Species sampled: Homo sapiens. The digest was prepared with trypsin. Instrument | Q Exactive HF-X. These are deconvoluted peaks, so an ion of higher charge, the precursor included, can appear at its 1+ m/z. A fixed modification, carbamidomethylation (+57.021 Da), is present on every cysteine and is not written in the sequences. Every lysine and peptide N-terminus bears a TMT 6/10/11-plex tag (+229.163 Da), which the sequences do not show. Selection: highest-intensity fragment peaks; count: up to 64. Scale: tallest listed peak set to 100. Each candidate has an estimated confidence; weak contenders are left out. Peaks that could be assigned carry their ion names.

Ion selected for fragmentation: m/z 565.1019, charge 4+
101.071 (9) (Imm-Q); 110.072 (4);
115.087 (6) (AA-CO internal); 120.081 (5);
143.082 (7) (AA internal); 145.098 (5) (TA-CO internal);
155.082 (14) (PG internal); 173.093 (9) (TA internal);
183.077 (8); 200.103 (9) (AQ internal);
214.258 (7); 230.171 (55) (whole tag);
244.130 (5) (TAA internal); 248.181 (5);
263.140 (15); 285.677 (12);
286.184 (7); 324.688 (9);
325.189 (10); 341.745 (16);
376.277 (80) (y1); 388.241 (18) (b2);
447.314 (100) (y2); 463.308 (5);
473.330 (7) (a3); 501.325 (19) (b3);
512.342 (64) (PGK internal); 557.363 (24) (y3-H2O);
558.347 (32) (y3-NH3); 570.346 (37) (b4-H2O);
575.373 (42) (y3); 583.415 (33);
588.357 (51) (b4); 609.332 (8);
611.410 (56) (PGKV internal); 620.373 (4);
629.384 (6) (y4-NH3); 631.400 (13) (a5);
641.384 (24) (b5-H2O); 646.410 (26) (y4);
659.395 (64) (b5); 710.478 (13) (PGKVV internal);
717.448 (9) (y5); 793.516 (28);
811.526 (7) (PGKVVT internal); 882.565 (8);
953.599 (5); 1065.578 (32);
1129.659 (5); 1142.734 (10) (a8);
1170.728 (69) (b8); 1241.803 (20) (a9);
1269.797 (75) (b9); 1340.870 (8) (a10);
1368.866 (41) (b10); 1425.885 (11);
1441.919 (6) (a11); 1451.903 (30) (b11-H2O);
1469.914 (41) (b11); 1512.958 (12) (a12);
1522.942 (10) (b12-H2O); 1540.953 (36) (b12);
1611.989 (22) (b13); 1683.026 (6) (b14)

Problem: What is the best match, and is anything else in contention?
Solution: GTISAPGKVVTAAAQAK - 0.99

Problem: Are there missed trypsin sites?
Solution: Cleavage did not occur after K8; the total is 1.

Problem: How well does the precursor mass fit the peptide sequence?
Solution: The computed m/z is 565.1016; the error is therefore +0.5 ppm.

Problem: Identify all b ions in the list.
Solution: b2, b3, b4, b5, b8, b9, b10, b11, b12, b13 and b14.

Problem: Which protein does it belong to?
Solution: Treacle protein (TCOF1, Q13428), residues 804 to 820.